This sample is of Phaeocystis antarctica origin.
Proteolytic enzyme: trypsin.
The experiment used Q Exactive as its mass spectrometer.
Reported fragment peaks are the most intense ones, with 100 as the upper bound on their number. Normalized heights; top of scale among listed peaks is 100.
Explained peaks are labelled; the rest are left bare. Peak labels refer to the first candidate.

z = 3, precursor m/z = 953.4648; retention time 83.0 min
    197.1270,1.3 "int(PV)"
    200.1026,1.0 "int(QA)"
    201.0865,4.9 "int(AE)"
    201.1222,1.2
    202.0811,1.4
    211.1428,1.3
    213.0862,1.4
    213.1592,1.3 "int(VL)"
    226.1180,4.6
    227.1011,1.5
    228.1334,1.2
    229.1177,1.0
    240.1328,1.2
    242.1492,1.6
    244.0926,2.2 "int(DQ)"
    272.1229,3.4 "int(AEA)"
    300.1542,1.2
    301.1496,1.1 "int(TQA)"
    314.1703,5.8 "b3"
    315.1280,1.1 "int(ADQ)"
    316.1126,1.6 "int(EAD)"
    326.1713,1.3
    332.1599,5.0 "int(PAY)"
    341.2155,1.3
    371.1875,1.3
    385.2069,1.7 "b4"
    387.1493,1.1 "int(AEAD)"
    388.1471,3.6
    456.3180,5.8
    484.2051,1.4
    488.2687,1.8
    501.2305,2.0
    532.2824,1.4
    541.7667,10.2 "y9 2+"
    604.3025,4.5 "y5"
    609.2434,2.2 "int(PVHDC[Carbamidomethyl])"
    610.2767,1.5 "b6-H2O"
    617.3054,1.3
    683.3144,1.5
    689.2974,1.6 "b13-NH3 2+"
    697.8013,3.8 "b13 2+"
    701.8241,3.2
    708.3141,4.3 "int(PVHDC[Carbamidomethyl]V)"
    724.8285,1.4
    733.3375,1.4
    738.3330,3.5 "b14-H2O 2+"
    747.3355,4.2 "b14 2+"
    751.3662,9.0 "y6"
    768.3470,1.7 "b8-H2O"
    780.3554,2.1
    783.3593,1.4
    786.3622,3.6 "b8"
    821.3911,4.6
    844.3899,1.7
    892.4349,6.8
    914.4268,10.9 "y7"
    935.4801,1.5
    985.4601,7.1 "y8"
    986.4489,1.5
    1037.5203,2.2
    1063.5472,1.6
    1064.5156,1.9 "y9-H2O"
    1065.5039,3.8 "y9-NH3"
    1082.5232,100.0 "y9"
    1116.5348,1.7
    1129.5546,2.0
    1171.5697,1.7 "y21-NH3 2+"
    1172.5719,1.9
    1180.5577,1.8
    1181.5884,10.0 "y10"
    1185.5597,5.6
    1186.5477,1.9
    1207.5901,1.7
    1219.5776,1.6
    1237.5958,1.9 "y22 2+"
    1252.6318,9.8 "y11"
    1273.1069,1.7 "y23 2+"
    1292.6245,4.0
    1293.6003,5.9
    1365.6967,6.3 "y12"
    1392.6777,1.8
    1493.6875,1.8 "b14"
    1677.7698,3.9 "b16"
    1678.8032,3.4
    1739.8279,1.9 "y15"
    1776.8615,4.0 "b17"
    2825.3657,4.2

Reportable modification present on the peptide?
Yes. On the peptide: carbamidomethylation on C13.

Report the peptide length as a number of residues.
26 residues in total.

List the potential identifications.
{"IAEADQSAPVHDC[Carbamidomethyl]VLAVPAYFTQAER": "99%"}

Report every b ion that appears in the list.
b3, b4, b8, b13, b14, b16 and b17.

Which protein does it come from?
Heat shock protein 70 (PANT1444_LOCUS20574, A0A7S0NFU7), residues 127 to 152.

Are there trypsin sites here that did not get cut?
No site was missed.

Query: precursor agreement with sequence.
The mass error is +0.7 ppm, as the calculated m/z is 953.4641.